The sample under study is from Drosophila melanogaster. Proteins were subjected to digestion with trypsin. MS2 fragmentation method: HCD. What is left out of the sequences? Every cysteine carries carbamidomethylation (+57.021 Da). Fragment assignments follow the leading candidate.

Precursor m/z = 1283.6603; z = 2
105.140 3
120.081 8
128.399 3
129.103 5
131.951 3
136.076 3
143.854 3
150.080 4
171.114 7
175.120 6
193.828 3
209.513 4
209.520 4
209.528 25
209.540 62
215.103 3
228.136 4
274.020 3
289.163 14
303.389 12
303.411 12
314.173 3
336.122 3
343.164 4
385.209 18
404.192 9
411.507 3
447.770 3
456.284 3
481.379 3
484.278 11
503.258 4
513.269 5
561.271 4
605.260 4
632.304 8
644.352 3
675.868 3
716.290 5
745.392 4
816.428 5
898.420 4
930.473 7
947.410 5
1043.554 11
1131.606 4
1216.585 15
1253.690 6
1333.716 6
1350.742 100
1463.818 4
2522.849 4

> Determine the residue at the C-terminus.
That is arginine (R).

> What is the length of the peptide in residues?
A total of 23 residues.

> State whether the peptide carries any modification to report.
No modification to report.

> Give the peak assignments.
120.081 is immonium F | 171.114 is b2 | 175.120 is y1 | 215.103 is internal VD | 228.136 is internal VQ | 289.163 is y2 | 314.173 is internal VVD | 343.164 is internal DVQ | 385.209 is b4 | 404.192 is y3 | 456.284 is a5 | 484.278 is b5 | 503.258 is y4 | 632.304 is y5 | 675.868 is y12^2+ | 745.392 is y6 | 816.428 is y7 | 930.473 is y8 | 1043.554 is y9 | 1216.585 is b11 | 1253.690 is y11 | 1333.716 is y12-NH3 | 1350.742 is y12 | 1463.818 is y13

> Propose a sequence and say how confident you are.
{"AVVDVQFDDNLPPILNALEVDNR": 0.99}

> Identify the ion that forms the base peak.
m/z 1350.742, ion y12, the last 12 residues (PPILNALEVDNR), charge 1+.